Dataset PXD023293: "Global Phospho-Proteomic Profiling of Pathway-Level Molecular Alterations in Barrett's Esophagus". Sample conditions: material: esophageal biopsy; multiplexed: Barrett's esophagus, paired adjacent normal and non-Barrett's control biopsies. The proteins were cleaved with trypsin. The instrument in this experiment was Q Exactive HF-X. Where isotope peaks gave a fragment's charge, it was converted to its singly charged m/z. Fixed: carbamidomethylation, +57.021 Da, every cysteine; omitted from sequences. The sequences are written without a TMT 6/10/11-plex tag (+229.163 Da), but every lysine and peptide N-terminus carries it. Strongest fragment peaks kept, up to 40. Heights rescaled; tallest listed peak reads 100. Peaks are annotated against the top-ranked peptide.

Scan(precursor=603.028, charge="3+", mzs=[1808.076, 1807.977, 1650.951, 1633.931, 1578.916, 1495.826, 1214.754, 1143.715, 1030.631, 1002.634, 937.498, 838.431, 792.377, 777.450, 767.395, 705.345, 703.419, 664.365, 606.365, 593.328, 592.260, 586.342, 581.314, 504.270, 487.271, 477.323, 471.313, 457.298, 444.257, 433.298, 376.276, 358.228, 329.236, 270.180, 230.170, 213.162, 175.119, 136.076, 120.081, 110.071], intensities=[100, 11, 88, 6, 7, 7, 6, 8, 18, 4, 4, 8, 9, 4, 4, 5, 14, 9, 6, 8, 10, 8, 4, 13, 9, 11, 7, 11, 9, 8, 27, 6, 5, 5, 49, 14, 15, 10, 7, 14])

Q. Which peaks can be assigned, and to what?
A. 376.28 is y1 +K, 433.30 is y2 +G, 593.33 is y3 +C, 664.37 is y4 +A, 777.45 is y5 +L, 358.23 is b1 +Q, 1030.63 is b5, 1143.72 is b6 +L, 1214.75 is b7 +A, 1002.63 is a5, 230.17 is intact tag

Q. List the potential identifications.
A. QSKVELACGK
Posterior probability: 99%

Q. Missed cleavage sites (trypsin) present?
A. The missed-cleavage count is 1, with no cut after K3.

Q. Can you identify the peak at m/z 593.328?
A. The peak at m/z 593.328 is y3: the last 3 residues (CGK), charge 1+.

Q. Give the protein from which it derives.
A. N-acetylglucosamine-1-phosphotransferase subunit gamma (GNPTG, Q9UJJ9), residues 135 to 144.

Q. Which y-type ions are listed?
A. y1, y2, y3, y4 and y5.